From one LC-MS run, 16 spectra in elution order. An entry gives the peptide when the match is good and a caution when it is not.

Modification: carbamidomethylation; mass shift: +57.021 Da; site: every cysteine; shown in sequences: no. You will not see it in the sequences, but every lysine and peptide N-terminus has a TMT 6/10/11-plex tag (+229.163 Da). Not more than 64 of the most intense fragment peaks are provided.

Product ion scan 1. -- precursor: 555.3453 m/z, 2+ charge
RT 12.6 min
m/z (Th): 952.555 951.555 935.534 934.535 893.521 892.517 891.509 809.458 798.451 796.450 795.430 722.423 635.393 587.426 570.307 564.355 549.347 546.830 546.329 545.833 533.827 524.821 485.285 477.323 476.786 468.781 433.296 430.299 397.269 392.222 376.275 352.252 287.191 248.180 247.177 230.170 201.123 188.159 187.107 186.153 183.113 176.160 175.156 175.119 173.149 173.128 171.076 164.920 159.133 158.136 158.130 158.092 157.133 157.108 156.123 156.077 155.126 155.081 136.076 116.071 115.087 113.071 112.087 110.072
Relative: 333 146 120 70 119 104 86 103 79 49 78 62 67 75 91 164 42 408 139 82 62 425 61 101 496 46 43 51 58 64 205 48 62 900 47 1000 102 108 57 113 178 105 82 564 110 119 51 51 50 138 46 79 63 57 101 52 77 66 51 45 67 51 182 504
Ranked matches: no peptide assigned
Precursor neutral mass: 1108.676 Da

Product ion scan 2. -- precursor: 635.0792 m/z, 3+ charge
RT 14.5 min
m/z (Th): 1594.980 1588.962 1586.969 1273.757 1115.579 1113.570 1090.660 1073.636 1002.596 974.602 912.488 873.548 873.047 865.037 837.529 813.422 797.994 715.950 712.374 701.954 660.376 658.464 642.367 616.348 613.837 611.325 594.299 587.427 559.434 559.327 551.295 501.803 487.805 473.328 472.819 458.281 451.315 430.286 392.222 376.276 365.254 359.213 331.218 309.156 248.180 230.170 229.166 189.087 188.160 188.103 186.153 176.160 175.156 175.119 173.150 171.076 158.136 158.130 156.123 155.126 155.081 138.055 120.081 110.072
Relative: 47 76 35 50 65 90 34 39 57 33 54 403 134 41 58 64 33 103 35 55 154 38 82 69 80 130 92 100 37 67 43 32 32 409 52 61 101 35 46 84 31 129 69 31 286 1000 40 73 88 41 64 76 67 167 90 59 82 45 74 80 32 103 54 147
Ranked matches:
- KAASGEAKPK (confidence 99%)
Modifications: only the fixed ones
Share of listed intensity explained: 40%
Cleavages seen: 8 of 9
Precursor neutral mass: 1902.216 Da
Labelled peaks: whole tag 230.170, b3²⁺ 365.254, y1 376.276, y4²⁺ 451.315, y2 473.328, b6²⁺ 501.803, a1 559.434, b1 587.427, b2 658.464, b8²⁺ 715.950, b5 873.548, a6 974.602, b6 1002.596, b7 1073.636

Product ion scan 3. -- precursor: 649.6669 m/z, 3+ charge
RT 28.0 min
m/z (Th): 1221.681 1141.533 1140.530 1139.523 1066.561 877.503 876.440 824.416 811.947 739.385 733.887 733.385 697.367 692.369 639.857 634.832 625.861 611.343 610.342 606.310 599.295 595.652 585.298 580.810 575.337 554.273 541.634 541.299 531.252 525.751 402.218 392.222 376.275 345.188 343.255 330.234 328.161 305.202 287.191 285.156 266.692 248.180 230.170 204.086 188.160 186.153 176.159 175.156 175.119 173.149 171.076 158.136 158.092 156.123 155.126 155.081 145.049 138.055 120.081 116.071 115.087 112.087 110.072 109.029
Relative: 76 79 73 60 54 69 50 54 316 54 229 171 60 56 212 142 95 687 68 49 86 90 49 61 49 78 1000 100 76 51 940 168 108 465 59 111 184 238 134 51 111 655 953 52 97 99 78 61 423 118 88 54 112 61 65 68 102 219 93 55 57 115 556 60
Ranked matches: unknown
Precursor neutral mass: 1945.979 Da

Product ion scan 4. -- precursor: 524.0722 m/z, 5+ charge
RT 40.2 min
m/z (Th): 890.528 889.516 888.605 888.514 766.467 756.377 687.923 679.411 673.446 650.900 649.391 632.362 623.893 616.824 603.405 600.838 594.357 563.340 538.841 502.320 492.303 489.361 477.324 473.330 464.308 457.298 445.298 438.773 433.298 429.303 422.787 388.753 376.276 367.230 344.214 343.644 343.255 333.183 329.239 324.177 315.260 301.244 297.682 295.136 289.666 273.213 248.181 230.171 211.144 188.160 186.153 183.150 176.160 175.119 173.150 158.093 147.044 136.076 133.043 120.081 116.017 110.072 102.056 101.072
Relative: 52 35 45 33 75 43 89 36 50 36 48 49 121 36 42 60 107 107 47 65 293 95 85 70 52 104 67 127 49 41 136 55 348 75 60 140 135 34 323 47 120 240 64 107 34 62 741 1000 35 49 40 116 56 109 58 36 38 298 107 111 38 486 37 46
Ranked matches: unknown
Precursor neutral mass: 2615.325 Da

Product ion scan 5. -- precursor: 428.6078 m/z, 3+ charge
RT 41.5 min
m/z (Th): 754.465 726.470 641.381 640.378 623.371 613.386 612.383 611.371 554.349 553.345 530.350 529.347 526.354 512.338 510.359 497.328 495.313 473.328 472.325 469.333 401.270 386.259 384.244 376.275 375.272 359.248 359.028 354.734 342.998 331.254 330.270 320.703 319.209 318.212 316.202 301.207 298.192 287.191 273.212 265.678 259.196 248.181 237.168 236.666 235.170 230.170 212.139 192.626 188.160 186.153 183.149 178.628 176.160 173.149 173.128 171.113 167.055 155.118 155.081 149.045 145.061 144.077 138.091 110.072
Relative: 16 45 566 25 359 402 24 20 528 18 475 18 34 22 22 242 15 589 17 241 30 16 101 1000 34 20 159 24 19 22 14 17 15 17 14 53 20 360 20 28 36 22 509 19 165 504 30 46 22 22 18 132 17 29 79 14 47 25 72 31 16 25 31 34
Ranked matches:
- GPIGSIGPK (confidence 99%)
Modifications: only the fixed ones
Share of listed intensity explained: 81%
Cleavages seen: 8 of 8
Precursor neutral mass: 1282.802 Da
Labelled peaks: int GS 145.061, int GP 155.081, int IG 171.113, whole tag 230.170, y2²⁺ 237.168, a1 259.196, y3²⁺ 265.678, b1 287.191, y1-NH3 359.248, y1 376.275, b2 384.244, a3 469.333, y2 473.328, b3 497.328, y3-H2O 512.338, a4 526.354, y3 530.350, b4 554.349, a5 613.386, b5-H2O 623.371, b5 641.381, a6 726.470, b6 754.465

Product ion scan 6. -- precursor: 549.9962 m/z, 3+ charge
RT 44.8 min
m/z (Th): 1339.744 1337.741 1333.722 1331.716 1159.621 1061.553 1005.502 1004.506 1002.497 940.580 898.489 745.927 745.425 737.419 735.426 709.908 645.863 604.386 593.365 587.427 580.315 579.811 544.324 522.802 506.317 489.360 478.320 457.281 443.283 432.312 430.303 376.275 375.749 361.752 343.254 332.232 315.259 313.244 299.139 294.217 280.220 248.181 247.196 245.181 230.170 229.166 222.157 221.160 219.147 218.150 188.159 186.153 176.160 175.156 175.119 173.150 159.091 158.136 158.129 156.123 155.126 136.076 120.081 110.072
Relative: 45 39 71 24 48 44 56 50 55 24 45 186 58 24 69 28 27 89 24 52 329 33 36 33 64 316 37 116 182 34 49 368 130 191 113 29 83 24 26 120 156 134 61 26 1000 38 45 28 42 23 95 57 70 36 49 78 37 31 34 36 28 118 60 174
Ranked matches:
- KYYMDLK (confidence 99%)
Modifications: only the fixed ones
Share of listed intensity explained: 50%
Cleavages seen: 6 of 6
Precursor neutral mass: 1646.967 Da
Labelled peaks: Y immonium 136.076, whole tag 230.170, y2²⁺ 245.181, b1²⁺ 294.217, b2²⁺ 375.749, y1 376.275, b3²⁺ 457.281, y2 489.360, b4²⁺ 522.802, prec-NH3³⁺ 544.324, b5²⁺ 580.315, b1 587.427, y3 604.386, y4 735.426, y5 898.489, y6 1061.553, b5 1159.621

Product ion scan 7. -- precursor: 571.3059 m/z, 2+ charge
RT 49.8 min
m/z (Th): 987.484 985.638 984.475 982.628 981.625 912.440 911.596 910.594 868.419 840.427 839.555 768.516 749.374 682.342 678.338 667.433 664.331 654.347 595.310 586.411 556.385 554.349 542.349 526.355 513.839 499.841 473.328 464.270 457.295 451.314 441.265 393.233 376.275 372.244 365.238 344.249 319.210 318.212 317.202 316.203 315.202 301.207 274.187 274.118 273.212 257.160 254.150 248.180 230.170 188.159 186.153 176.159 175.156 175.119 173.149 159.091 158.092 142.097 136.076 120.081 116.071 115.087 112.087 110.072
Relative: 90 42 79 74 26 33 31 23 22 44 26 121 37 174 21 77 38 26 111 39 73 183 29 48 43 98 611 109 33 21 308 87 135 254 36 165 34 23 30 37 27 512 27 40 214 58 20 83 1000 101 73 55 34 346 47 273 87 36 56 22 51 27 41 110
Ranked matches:
- YAMSWVR (confidence 99%)
Modifications: only the fixed ones
Share of listed intensity explained: 38%
Cleavages seen: 6 of 6
Precursor neutral mass: 1140.597 Da
Labelled peaks: R-NH3 immonium 112.087, Y immonium 136.076, y1-NH3 158.092, W immonium 159.091, y1 175.119, whole tag 230.170, y2-NH3 257.160, y2 274.187, a1 365.238, b1 393.233, b2 464.270, b3 595.310, a4 654.347, b4-H2O 664.331, y5 678.338, b4 682.342, y6 749.374, a5 840.427, b5 868.419

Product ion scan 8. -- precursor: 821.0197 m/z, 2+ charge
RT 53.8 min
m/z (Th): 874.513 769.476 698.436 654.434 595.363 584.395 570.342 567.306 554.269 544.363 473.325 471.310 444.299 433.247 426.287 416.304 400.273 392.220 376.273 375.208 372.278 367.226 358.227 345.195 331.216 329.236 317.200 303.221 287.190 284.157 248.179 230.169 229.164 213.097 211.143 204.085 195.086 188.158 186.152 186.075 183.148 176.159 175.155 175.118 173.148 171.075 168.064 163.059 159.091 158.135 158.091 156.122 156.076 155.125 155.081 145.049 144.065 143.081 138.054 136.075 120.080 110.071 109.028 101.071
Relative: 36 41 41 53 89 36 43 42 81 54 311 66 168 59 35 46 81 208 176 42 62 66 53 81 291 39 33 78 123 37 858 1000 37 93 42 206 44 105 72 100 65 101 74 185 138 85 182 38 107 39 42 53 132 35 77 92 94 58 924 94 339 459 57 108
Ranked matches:
- TLPILTTQAPK (confidence 90%)
Modifications: only the fixed ones
Share of listed intensity explained: 27%
Cleavages seen: 7 of 10
Precursor neutral mass: 1640.025 Da
Labelled peaks: Q immonium 101.071, whole tag 230.169, a1 303.221, b1 331.216, y1 376.273, a2 416.304, b2-H2O 426.287, b2 444.299, y2 473.325, y3 544.363, b4 654.434, y6 874.513

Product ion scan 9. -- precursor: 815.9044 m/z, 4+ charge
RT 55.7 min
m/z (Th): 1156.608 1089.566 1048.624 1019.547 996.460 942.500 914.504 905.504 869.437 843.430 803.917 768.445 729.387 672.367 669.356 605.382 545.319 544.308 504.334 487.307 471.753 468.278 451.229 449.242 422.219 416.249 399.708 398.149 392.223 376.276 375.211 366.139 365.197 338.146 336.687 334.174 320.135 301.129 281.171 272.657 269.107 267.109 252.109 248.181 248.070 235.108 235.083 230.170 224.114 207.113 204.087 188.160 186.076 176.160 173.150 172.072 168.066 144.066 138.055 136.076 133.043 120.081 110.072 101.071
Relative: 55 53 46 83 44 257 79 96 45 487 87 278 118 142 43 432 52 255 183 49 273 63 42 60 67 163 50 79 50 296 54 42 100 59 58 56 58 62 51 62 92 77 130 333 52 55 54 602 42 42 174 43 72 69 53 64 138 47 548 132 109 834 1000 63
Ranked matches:
- WQQGNVFSCSVMHEALHNHYTQK selected as M+1 (confidence 90%)
Modifications: only the fixed ones
Share of listed intensity explained: 72%
Cleavages seen: 16 of 22
Precursor neutral mass: 3259.588 Da (M+1 peak)
Labelled peaks: Q immonium 101.071, H immonium 110.072, F immonium 120.081, C(cam) immonium 133.043, Y immonium 136.076, int GN 172.072, int FS-CO 207.113, int HN-CO 224.114, whole tag 230.170, int FS 235.108, int SC 248.070, int HN 252.109, int HE 267.109, int MH 269.107, int HY 301.129, int HEA-H2O 320.135, int VFS 334.174, int HEA 338.146, y1 376.276, int MHE 398.149, b1 416.249, int HEAL 451.229, y2-NH3 487.307, y2 504.334, b2 544.308, y3 605.382, b3 672.367, b4 729.387, y4 768.445, y11²⁺ 803.917, b5 843.430, y12²⁺ 869.437, y5 905.504, a6 914.504, b6 942.500, y6 1019.547, b7 1089.566, y7 1156.608

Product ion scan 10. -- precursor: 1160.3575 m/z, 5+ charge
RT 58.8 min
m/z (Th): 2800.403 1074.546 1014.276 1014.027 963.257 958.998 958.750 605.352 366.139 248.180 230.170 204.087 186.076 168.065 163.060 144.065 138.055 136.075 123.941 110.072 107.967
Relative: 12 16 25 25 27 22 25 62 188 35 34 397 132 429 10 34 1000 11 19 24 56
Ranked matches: no peptide assigned
Precursor neutral mass: 5796.751 Da

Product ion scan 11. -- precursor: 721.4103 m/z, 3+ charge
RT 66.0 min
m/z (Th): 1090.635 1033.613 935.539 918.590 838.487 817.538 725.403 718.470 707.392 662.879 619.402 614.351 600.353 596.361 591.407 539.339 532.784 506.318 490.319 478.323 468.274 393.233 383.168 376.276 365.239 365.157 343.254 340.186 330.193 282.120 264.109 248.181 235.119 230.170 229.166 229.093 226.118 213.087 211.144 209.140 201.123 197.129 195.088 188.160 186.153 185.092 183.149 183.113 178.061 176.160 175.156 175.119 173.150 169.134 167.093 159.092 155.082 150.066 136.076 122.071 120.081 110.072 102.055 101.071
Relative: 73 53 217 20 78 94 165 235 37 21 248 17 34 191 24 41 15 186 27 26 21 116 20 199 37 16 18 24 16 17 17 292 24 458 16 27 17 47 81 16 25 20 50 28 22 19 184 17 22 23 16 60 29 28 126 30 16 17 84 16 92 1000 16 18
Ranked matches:
- YLIVVTDGHPLEGYK (confidence 99%)
Modifications: only the fixed ones
Share of listed intensity explained: 80%
Cleavages seen: 14 of 14
Precursor neutral mass: 2161.209 Da
Labelled peaks: E immonium 102.055, H immonium 110.072, Y immonium 136.076, int GH-CO 167.093, int VT-H2O 183.113, int PL-CO 183.149, int GH 195.088, int VT 201.123, int PL 211.144, whole tag 230.170, int HP 235.119, int PLE 340.186, a1 365.239, y1 376.276, b1 393.233, y6²⁺ 468.274, a2 478.323, b2 506.318, y2 539.339, a3 591.407, y3 596.361, b9²⁺ 614.351, b3 619.402, b10²⁺ 662.879, y4-H2O 707.392, b4 718.470, y4 725.403, b5 817.538, y5 838.487, b6 918.590, y6 935.539, b7 1033.613, b8 1090.635

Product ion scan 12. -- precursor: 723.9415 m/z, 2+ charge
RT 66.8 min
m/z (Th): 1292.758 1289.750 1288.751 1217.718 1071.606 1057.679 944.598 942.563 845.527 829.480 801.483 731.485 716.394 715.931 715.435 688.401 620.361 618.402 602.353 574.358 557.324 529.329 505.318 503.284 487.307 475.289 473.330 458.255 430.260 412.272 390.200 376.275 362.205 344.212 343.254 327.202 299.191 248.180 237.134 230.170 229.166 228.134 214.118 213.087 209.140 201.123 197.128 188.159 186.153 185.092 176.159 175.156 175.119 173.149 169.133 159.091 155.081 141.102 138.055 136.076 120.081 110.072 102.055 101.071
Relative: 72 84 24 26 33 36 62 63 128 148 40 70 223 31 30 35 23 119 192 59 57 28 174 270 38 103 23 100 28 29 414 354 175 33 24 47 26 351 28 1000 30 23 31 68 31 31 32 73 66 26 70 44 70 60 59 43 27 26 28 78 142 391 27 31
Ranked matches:
- CLVNLIEK (confidence 99%)
Modifications: only the fixed ones
Share of listed intensity explained: 61%
Cleavages seen: 7 of 7
Precursor neutral mass: 1445.868 Da
Labelled peaks: E immonium 102.055, int VN 214.118, int NL 228.134, whole tag 230.170, int LVN 327.202, a1 362.205, y1 376.275, b1 390.200, a2 475.289, y2-H2O 487.307, b2 503.284, y2 505.318, a3 574.358, b3 602.353, y3 618.402, a4 688.401, b4 716.394, y4 731.485, a5 801.483, b5 829.480, y5 845.527, b6 942.563, y6 944.598, y7 1057.679, b7 1071.606

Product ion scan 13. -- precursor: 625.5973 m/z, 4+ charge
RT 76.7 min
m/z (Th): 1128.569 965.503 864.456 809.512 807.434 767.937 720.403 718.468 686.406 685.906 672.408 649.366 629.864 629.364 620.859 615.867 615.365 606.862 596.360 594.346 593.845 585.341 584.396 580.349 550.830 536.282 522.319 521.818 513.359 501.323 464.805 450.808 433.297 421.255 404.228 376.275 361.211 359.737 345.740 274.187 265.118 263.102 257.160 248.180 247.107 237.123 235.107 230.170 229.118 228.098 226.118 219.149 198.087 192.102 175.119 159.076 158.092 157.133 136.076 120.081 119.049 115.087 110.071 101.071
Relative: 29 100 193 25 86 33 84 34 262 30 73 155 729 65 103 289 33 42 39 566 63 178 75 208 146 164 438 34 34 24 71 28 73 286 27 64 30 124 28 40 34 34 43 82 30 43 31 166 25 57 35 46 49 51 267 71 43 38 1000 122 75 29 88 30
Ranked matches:
- MKPLDGSALYTGSALDFVR (confidence 99%)
Modifications: only the fixed ones
Share of listed intensity explained: 76%
Cleavages seen: 17 of 18
Precursor neutral mass: 2498.360 Da
Labelled peaks: F immonium 120.081, Y immonium 136.076, y1-NH3 158.092, int SA 159.076, y1 175.119, int LD 229.118, whole tag 230.170, int DF-CO 235.107, int YT-CO 237.123, int YT-H2O 247.107, y2-NH3 257.160, int DF 263.102, int YT 265.118, y2 274.187, b2²⁺ 359.737, b1 361.211, y3 421.255, b4²⁺ 464.805, b5²⁺ 522.319, y4 536.282, b6²⁺ 550.830, b7-H2O²⁺ 585.341, b7²⁺ 594.346, b8-H2O²⁺ 620.859, b8²⁺ 629.864, y5 649.366, b9²⁺ 686.406, b2 718.468, y6 720.403, b10²⁺ 767.937, y7 807.434, y8 864.456, y9 965.503, y10 1128.569

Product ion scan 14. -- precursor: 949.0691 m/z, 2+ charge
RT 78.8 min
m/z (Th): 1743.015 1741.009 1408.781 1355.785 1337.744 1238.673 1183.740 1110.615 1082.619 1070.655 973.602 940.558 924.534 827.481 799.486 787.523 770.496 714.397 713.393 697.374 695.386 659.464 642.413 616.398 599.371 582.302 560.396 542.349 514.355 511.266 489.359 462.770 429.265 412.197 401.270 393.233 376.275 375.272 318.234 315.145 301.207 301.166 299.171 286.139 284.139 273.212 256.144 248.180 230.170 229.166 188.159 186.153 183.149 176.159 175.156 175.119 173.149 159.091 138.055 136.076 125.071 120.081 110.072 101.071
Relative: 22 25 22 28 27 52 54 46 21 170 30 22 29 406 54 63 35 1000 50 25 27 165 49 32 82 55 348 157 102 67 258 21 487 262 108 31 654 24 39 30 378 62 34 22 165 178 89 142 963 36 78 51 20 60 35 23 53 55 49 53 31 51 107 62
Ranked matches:
- AQLGDLPWQVAIK (confidence 99%)
Modifications: only the fixed ones
Share of listed intensity explained: 86%
Cleavages seen: 12 of 12
Precursor neutral mass: 1896.124 Da
Labelled peaks: Q immonium 101.071, W immonium 159.091, whole tag 230.170, int PW-CO 256.144, a1 273.212, int PW 284.139, int LGD 286.139, int QLG 299.171, b1 301.207, int WQ 315.145, y1 376.275, a2 401.270, int PWQ 412.197, b2 429.265, y2 489.359, int PWQV 511.266, a3 514.355, b3 542.349, y3 560.396, int PWQVA 582.302, b4 599.371, y4 659.464, int PWQVAI 695.386, b5-NH3 697.374, b5 714.397, y5-NH3 770.496, y5 787.523, a6 799.486, b6 827.481, b7 924.534, prec-NH3²⁺ 940.558, y6 973.602, y7 1070.655, a8 1082.619, b8 1110.615, y8 1183.740, b9 1238.673, b10 1337.744, y10 1355.785, b11 1408.781

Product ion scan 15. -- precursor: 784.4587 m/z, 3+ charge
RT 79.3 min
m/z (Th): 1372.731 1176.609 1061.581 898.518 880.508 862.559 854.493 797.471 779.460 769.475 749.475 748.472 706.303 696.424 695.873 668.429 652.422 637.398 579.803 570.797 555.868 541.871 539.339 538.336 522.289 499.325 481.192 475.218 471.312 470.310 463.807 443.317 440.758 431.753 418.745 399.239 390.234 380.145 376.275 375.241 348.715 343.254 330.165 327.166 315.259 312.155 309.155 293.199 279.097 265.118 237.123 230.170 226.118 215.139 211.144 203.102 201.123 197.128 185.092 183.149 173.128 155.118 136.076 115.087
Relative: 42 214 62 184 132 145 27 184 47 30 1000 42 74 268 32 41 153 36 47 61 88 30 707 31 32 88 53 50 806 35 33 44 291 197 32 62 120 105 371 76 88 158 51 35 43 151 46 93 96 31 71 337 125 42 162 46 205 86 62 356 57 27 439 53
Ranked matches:
- LQPQTTYDITVLPIYK (confidence 99%)
Modifications: only the fixed ones
Share of listed intensity explained: 82%
Cleavages seen: 12 of 15
Precursor neutral mass: 2350.354 Da
Labelled peaks: Y immonium 136.076, int TV-CO 173.128, int LP-CO 183.149, int TT-H2O 185.092, int IT-H2O 197.128, int TV 201.123, int TT 203.102, int LP 211.144, int IT 215.139, int QP 226.118, whole tag 230.170, int TY-CO 237.123, int TY 265.118, int YD 279.097, int PQT-H2O 309.155, int DIT-H2O 312.155, a1 315.259, int PQT 327.166, int DIT 330.165, b1 343.254, y4²⁺ 375.241, y1 376.275, int TYD 380.145, a2 443.317, b2 471.312, int TTYD 481.192, y2 539.339, y3 652.422, a4 668.429, b4 696.424, int PQTTYD 706.303, y4 749.475, a5 769.475, b5-H2O 779.460, b5 797.471, y5 862.559, b6-H2O 880.508, b6 898.518, b7 1061.581, b8 1176.609, b10-H2O 1372.731

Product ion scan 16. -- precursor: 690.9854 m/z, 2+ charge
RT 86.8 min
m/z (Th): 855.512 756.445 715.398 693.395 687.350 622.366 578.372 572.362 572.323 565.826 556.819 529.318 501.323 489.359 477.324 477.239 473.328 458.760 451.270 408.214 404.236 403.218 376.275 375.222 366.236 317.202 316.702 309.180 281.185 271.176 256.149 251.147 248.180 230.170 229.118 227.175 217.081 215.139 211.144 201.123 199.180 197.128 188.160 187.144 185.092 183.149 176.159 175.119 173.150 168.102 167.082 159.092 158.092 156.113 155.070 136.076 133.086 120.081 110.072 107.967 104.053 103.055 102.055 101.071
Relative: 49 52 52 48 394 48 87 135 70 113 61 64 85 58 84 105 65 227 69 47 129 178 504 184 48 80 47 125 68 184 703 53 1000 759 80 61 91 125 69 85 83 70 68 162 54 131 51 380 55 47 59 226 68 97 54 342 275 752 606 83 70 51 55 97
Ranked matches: none found
Precursor neutral mass: 1379.956 Da

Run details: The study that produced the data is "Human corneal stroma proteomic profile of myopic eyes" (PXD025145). The sample derives from Homo sapiens. Cross-sectional case-control study comparing the corneal stroma proteome of eyes with low versus high myopia, using lenticules removed during small incision lenticule extraction surgery. Nine eyes per group were pooled into three mixtures per group, labelled with TMT and analysed together in one multiplex split into fractions; key proteins were validated by PRM. Sample details: run type: fraction series; material: corneal stroma tissue (surgical lenticule); clinical group: myopia; tmt channels: low myopia (3 pools) and high myopia (3 pools); fraction: fraction 14. Proteins were proteolysed with trypsin. MS/MS on Q Exactive, fragmentation by HCD.